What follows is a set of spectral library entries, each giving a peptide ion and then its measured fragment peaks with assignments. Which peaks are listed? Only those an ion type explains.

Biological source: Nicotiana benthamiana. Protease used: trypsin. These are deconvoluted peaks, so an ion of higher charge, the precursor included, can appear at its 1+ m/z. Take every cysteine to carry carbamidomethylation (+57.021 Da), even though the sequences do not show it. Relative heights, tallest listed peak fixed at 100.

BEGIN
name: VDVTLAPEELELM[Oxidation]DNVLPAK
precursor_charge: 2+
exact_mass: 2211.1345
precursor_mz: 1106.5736
m/z           интенсивность отнесение
129.102       3             y1-H2O
130.086       3             y1-NH3
147.112       6             y1
201.123       3             y2-NH3
215.102       4             b2
286.176       3             a3
298.138       5             int APE
314.169       3             b3
315.202       29            y3
316.149       3             int DVT
356.143       2             int PEE
385.243       4             int VTLA
397.206       6             b4-H2O
411.224       12            int LAPE
415.216       4             b4
428.286       8             y4
429.234       10            int DVTL
510.290       5             b5-H2O
528.299       5             b5
571.342       2             a6
581.327       9             b6-H2O
598.268       3             int PEELE
599.335       5             b6
641.393       4             y6
711.354       3             int PEELEL
1016.538      6             y9
1145.580      5             y10
1258.665      2             y11
1549.810      27            y14-CH4SO
1613.807      100           y14
1684.843      24            y15
1797.908      2             y16
END
Match probability: 0.99

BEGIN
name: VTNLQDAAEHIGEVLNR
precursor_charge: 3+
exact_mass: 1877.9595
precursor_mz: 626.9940
m/z           интенсивность отнесение
101.071       28            Q immonium
102.055       7             E immonium
110.071       20            H immonium
173.128       54            a2
175.119       19            y1
183.113       16            b2-H2O
201.123       36            b2
297.155       15            b3-H2O
315.166       20            b3
329.183       10            int TNL
402.246       7             y3
428.253       6             b4
501.315       7             y4
687.377       78            y6
717.358       17            y13-H2O++
725.344       43            b7-NH3
796.383       55            b8-NH3
800.463       38            y7
937.521       52            y8
1066.574      19            y9
1137.605      31            y10
1208.638      32            y11
1323.666      84            y12
1434.700      90            y13-NH3
1451.717      82            y13
1564.806      58            y14
1660.833      26            y15-H2O
1678.850      100           y15
1761.889      18            y16-H2O
1779.897      57            y16
END
Match probability: 0.99

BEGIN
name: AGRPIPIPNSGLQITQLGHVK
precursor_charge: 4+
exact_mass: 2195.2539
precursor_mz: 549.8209
m/z           интенсивность отнесение
101.071       6             a2
110.071       11            H immonium
129.102       11            y1-H2O
130.086       3             y1-NH3
147.113       8             y1
183.149       7             int PI-CO
184.108       3             int PN-CO
187.144       3             int IT-CO
197.128       2             int IT-H2O
211.144       4             int PI
212.103       11            int PN
215.139       2             int IT
230.113       3             int TQ
246.181       3             y2
248.156       5             b5++
285.169       2             b3
299.135       4             int PNS
356.157       2             int PNSG
383.241       3             y3
386.203       2             int SGLQ
440.261       8             y4
467.308       6             a5
469.241       7             int PNSGL
495.303       81            b5
553.345       9             y5
564.362       11            a6
592.356       69            b6
597.298       14            int PNSGLQ
664.378       5             y6-NH3
677.445       41            a7
681.407       10            y6
705.440       44            b7
782.451       32            y7
895.537       15            y8
1006.570      4             y9-NH3
1023.595      11            y9
1136.682      3             y10
1193.698      5             y11
1280.732      14            y12
1377.753      2             y13-NH3
1394.775      10            y13
1473.806      22            y14-H2O
1491.826      100           y14
END
Match probability: 0.99